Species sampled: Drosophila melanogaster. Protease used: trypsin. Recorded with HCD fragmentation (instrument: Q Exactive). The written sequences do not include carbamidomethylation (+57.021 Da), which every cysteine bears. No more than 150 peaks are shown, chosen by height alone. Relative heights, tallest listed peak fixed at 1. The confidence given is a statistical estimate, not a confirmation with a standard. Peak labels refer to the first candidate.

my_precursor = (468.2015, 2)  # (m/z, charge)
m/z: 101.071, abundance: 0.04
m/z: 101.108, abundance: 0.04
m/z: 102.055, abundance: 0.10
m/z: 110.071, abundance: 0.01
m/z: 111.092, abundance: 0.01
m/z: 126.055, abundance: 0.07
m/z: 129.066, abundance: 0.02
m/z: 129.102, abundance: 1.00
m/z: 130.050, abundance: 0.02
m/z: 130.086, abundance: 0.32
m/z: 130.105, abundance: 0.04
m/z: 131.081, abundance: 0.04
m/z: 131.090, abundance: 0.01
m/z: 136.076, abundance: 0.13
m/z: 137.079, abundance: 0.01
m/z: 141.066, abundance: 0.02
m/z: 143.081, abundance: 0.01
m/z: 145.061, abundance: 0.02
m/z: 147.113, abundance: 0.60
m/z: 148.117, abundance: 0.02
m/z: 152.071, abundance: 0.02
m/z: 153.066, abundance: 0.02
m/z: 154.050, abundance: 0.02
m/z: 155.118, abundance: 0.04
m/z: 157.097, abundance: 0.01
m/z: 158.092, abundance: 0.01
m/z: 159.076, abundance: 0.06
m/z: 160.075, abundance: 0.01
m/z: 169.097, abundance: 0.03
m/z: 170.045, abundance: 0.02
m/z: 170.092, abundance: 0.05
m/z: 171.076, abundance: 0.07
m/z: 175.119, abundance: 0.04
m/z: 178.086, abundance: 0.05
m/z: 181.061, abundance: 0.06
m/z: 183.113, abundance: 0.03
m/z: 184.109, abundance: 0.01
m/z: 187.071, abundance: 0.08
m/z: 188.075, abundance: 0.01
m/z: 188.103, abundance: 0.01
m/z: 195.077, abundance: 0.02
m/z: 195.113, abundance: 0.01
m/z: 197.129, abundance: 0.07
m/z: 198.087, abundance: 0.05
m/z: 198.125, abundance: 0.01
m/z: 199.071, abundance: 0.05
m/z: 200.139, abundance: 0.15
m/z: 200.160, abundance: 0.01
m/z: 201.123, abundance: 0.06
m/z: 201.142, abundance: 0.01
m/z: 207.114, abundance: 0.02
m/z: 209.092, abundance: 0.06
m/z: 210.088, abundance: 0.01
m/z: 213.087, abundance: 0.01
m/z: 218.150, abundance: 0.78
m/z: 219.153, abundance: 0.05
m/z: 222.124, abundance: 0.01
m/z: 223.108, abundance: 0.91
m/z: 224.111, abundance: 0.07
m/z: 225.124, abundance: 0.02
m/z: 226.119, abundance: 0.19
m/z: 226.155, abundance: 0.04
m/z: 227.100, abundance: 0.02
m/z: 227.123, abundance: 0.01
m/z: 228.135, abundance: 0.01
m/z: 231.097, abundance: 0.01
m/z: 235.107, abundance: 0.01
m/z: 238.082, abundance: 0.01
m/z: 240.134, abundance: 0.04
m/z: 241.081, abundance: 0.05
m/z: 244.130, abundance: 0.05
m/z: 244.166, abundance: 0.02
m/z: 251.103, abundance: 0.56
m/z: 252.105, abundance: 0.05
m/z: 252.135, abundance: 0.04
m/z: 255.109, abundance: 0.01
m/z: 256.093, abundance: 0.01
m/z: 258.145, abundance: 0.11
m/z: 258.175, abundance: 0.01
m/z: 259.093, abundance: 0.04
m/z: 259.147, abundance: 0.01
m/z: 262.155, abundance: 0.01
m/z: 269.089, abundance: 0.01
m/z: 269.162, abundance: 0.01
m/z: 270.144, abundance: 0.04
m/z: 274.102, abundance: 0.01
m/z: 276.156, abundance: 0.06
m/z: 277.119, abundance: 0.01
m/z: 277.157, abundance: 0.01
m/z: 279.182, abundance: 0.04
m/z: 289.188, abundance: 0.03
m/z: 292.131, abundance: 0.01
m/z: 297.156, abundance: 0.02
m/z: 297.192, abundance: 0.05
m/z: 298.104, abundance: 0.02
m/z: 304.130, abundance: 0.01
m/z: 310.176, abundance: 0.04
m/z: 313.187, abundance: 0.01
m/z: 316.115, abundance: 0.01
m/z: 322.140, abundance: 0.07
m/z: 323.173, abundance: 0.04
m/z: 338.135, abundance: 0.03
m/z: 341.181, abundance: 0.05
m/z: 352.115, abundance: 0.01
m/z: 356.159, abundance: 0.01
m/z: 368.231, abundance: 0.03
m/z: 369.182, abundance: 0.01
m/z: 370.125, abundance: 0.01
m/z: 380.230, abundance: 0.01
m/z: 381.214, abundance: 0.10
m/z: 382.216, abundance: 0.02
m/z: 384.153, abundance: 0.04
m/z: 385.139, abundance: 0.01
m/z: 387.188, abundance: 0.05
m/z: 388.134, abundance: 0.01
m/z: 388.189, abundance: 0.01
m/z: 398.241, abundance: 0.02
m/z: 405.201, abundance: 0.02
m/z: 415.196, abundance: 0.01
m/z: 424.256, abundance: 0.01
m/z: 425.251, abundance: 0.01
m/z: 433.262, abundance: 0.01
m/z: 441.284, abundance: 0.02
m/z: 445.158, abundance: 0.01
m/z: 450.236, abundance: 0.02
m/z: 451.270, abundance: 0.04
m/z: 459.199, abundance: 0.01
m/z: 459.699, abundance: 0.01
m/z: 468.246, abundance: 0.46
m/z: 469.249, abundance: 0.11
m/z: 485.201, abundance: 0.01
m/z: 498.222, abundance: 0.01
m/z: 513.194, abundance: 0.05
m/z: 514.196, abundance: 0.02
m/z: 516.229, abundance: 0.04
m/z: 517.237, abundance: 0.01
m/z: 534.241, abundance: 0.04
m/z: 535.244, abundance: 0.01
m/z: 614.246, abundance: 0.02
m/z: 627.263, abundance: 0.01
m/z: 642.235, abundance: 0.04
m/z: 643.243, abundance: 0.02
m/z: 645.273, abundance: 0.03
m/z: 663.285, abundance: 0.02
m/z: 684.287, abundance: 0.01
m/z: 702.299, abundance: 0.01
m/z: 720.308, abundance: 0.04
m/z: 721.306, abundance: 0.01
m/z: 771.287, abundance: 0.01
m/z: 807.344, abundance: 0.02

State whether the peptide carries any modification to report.
No reportable modification.

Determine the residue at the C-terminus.
K, lysine.

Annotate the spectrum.
101.071 -> a(1); 101.108 -> imm(K); 102.055 -> imm(E); 129.102 -> y(1)-H2O; 130.086 -> y(1)-NH3; 130.105 -> y(1)-H2O isotope; 131.090 -> y(1)-NH3 isotope; 147.113 -> y(1); 148.117 -> y(1) isotope; 188.103 -> a(2); 198.087 -> b(2)-H2O; 199.071 -> b(2)-NH3; 255.109 -> b(3)-H2O; 256.093 -> b(3)-NH3; 258.145 -> y(2)-H2O; 259.147 -> y(2)-H2O isotope; 274.102 -> int. SGE; 276.156 -> y(2); 277.157 -> y(2) isotope; 298.104 -> int. GEE-H2O; 316.115 -> int. GEE; 370.125 -> int. EEE-H2O; 384.153 -> b(4)-H2O; 385.139 -> b(4)-NH3; 387.188 -> y(3)-H2O; 388.134 -> int. EEE; 388.189 -> y(3)-H2O isotope; 405.201 -> y(3); 445.158 -> int. GEEE; 459.199 -> precursor-H2O++; 459.699 -> precursor-H2O++ isotope; 513.194 -> b(5)-H2O; 514.196 -> b(5)-H2O isotope; 516.229 -> y(4)-H2O; 517.237 -> y(4)-H2O isotope; 534.241 -> y(4); 535.244 -> y(4) isotope; 642.235 -> b(6)-H2O; 643.243 -> b(6)-H2O isotope; 645.273 -> y(5)-H2O; 663.285 -> y(5); 702.299 -> y(6)-H2O; 720.308 -> y(6); 721.306 -> y(6) isotope; 771.287 -> b(7)-H2O; 807.344 -> y(7)

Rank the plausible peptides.
QSGEEEEK
Match probability: 99%
Alternative assignments: n/a

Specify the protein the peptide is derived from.
N-terminal amino-acid N(alpha)-acetyltransferase NatA (vnc, Q9VT75), residues 167 to 174.

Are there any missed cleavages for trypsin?
No site was missed.